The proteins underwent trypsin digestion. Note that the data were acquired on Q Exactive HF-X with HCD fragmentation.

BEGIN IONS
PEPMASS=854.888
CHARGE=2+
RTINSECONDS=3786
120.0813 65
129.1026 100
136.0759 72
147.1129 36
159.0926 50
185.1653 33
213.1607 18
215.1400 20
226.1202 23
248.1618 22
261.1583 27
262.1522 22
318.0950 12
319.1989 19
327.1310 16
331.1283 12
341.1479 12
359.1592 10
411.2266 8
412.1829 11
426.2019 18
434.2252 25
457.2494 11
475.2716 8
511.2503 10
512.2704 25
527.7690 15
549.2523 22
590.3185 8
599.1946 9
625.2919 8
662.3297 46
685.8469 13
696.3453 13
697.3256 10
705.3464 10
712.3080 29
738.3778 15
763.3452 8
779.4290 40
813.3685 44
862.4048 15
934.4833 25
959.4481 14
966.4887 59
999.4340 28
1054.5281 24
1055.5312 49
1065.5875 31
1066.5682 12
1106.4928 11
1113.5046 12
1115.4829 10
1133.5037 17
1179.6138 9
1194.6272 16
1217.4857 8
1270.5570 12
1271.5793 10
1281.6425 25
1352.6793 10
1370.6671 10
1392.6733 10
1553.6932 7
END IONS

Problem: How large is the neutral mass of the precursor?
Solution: Neutral mass = 2 × (m/z − 1.00728) = 1707.761 Da.

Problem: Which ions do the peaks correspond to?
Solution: 147.1129 [y1 +K], 261.1583 [y2 +N], 511.2503 [y4 +SY], 625.2919 [y5 +N], 738.3778 [y6 +L], 966.4887 [y8 +LD], 1179.6138 [y10 +NV], 696.3453 [y12(2+) +PD], 318.0950 [b3 +SDD], 129.1026 [y1-H2O], 136.0759 [imm(Y)]

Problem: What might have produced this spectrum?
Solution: SDDPDNVLDLNSYNK
Reliability: 99%
Alternative assignments: -

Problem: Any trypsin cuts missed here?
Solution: Zero missed sites.